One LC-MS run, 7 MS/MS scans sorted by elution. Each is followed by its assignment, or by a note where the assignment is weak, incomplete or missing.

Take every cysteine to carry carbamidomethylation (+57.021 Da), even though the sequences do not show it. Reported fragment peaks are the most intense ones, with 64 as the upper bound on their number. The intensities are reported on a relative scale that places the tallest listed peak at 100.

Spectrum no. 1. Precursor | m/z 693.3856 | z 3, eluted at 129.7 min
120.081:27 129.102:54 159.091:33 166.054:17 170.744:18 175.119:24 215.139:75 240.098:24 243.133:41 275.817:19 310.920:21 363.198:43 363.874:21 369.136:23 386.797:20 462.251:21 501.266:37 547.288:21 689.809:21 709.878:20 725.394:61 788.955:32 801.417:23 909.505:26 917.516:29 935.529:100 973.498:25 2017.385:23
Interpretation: IEQELGTEIKPIPPQIDR picked at isotope +2
Match confidence: 90%
Peaks accounted for: {"935.529": "y8", "215.139": "a2", "725.394": "y6", "363.198": "y6++", "243.133": "b2", "788.955": "y14++", "917.516": "y16++", "973.498": "y17-NH3++", "175.119": "y1"}

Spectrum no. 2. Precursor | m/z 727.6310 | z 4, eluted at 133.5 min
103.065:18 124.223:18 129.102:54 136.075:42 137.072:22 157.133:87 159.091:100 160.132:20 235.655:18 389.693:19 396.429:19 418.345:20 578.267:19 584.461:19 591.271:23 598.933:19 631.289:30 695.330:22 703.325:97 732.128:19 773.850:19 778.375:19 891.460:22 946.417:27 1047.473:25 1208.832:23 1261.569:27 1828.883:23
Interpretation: ALNDQHVLLEGTLLKPNM(+15.99)VTPGSDAEK picked at isotope +1
Match confidence: 60%
Next best: something unlisted (prob. 40%)
Peaks accounted for: {"703.325": "y7", "157.133": "a2", "129.102": "y1-H2O", "631.289": "y12++", "1261.569": "y12", "695.330": "y13++", "891.460": "b8", "778.375": "b7", "389.693": "b7++"}

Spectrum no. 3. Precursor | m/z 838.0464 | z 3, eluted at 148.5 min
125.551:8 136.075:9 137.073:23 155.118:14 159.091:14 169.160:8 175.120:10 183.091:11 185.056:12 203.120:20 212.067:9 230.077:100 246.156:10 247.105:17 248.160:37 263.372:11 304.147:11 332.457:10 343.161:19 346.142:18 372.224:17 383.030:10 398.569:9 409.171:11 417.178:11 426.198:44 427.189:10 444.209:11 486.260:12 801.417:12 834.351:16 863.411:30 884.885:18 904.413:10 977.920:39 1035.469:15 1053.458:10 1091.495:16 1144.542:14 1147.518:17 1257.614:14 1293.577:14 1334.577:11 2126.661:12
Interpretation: DNLTLWTSDMQDEVGAEDKDTK picked at isotope +1
Match confidence: 90%
Peaks accounted for: {"230.077": "b2", "426.198": "b4-H2O", "977.920": "y17++", "248.160": "y2", "863.411": "y8", "343.161": "b3", "884.885": "y16++", "834.351": "y15++", "159.091": "imm W", "444.209": "b4", "212.067": "b2-H2O"}

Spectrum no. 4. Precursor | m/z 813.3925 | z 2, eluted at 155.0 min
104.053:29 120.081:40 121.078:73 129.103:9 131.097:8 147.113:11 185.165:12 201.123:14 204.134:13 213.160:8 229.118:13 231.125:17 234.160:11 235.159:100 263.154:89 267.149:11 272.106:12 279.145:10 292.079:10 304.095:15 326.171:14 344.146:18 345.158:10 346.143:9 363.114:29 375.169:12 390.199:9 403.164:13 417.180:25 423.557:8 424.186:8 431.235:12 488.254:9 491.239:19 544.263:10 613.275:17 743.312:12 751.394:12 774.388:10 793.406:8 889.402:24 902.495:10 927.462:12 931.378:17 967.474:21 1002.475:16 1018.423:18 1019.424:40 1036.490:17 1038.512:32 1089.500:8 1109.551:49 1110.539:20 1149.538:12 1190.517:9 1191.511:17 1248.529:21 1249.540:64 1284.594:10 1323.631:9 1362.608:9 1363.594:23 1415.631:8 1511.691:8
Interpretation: IGMDVAASEFLTADGK picked at isotope +1
Match confidence: 90%
Peaks accounted for: {"1109.551": "y11", "120.081": "imm F", "1038.512": "y10", "104.053": "imm M", "417.180": "b4", "967.474": "y9", "491.239": "y5", "304.095": "int. GMD", "204.134": "y2", "403.164": "int. GMDV", "751.394": "y7", "147.113": "y1", "390.199": "y4", "129.103": "y1-H2O", "346.143": "int. MDV", "1323.631": "y13", "1511.691": "y15"}

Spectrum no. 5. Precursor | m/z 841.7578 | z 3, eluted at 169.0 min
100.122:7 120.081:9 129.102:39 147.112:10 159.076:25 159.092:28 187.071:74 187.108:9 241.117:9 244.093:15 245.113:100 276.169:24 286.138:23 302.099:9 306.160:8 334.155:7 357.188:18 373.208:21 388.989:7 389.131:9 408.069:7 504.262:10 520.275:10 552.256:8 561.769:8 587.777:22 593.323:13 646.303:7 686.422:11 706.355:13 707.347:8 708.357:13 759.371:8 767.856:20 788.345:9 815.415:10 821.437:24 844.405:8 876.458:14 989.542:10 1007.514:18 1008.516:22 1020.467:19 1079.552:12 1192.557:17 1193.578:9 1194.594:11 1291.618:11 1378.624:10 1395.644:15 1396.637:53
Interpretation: NIIHGSDGPETAVNEIGLWFKPE
Match confidence: 90%
Peaks accounted for: {"245.113": "y2", "159.092": "imm W", "587.777": "b12-H2O++", "373.208": "y3", "767.856": "b15++", "1020.467": "b10", "357.188": "int. GLW", "1192.557": "b12", "876.458": "y7", "706.355": "y5", "1291.618": "b13", "520.275": "y4", "504.262": "int. GLWF", "989.542": "y8", "187.108": "y3++", "120.081": "imm F", "552.256": "b11-H2O++", "844.405": "b17-NH3++"}

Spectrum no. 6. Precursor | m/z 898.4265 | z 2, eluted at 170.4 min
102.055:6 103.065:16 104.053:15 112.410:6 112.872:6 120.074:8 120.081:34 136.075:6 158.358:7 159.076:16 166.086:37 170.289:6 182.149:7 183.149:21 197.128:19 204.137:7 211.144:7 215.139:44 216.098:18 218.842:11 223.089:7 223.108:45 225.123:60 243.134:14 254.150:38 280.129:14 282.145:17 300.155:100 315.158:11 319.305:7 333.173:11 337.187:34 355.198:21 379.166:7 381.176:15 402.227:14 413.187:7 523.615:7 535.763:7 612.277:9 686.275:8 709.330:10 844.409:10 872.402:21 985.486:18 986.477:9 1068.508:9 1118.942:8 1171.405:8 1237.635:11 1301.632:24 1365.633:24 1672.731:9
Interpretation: ELGMPIVM(+15.99)HDYLTGGF
Match confidence: 90%
Peaks accounted for: {"300.155": "b3", "225.123": "b2-H2O", "223.108": "y2", "215.139": "a2", "166.086": "y1", "120.081": "imm F", "183.149": "int. PI-CO", "216.098": "int. TGG", "282.145": "b3-H2O", "159.076": "int. TG", "104.053": "imm M", "381.176": "y4", "280.129": "y3", "243.134": "b2", "709.330": "int. PIVM(+15.99)HD", "413.187": "b4-H2O", "211.144": "int. PI", "102.055": "a1", "136.075": "imm Y"}

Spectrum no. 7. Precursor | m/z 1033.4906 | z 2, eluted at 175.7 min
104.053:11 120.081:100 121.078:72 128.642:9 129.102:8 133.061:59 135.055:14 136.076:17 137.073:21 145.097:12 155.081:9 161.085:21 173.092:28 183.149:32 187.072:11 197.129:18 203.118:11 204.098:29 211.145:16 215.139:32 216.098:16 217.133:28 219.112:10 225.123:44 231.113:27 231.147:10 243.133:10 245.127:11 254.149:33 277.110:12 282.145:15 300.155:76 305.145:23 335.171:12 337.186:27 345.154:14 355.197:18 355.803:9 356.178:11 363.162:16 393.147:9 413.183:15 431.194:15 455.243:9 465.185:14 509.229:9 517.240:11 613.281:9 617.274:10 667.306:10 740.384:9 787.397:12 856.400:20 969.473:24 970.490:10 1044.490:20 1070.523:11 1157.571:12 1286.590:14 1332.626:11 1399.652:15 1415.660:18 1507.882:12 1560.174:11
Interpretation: ELGMPIVMHDYLTGGFTAN
Match confidence: 99%
Peaks accounted for: {"120.081": "imm F", "300.155": "b3", "133.061": "y1", "225.123": "b2-H2O", "183.149": "int. PI-CO", "215.139": "a2", "204.098": "y2", "173.092": "int. TA", "305.145": "y3", "136.076": "imm Y", "216.098": "int. TGG", "211.145": "int. PI", "282.145": "b3-H2O", "413.183": "b4-H2O", "431.194": "b4", "1286.590": "b11", "145.097": "int. TA-CO", "104.053": "imm M", "187.072": "y2-NH3", "667.306": "y7", "243.133": "b2", "155.081": "int. TA-H2O", "509.229": "y5"}

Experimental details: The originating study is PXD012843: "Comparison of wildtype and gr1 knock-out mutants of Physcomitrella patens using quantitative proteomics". The specimen is from Physcomitrium patens. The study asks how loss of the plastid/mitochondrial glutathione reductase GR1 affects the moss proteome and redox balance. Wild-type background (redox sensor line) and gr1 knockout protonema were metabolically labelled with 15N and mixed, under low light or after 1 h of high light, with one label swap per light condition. Conditions of this sample: material: protonema; treatment: low light; mixed genotypes: wild type background (plastid roGFP2 sensor line) and gr1 knockout. Digested with trypsin. Fragmentation: HCD; instrument: Q Exactive.